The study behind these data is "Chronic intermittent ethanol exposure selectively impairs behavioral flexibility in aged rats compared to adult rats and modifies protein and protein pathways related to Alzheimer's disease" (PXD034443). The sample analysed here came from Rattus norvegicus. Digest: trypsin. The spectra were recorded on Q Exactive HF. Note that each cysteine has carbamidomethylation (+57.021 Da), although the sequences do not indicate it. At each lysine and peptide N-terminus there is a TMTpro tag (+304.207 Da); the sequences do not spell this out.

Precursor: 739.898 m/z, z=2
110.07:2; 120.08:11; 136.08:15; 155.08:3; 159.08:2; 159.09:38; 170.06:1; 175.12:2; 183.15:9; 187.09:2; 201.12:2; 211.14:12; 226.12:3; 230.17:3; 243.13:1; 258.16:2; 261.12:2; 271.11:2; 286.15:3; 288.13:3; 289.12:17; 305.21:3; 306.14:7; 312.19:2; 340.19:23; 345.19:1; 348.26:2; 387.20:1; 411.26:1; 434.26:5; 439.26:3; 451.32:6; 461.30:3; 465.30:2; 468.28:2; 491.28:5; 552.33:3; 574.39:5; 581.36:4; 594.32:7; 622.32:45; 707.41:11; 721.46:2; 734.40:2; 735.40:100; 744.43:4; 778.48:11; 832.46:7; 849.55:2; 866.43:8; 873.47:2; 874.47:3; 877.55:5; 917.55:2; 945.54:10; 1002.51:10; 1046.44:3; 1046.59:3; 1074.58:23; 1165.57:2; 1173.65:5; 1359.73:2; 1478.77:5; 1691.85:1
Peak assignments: {"y2 +WT": 306.14, "b1 +E": 434.26, "b2 +G": 491.28, "b3 +M": 622.32, "b4 +I": 735.40, "b5 +P": 832.46, "b6 +L": 945.54, "b7 +E": 1074.58, "b8 +V": 1173.65, "b9 +W": 1359.73, "y2-H2O": 288.13, "y3-H2O": 387.20, "a3": 594.32, "a4": 707.41, "a6": 917.55, "a7": 1046.59, "internal IP-CO": 183.15, "internal IP": 211.14, "internal LE": 243.13, "internal VW-CO": 258.16, "internal VW": 286.15, "internal PLE": 340.19, "internal PLEV": 439.26, "immonium W": 159.09, "whole tag": 305.21}
Proposed peptide: EGMIPLEVWT
Estimated confidence: 99%
PTMs: only the fixed ones
Molecular formula: C62[13C]7H108N12[15N]2O19S
Theoretical neutral mass: 1477.7811 Da
Protein: Phospholipase (Pld2, F1LPQ4)
Taxon: Rattus norvegicus
Precursor neutral mass: 1477.781 Da
Residues the ladder does not order: none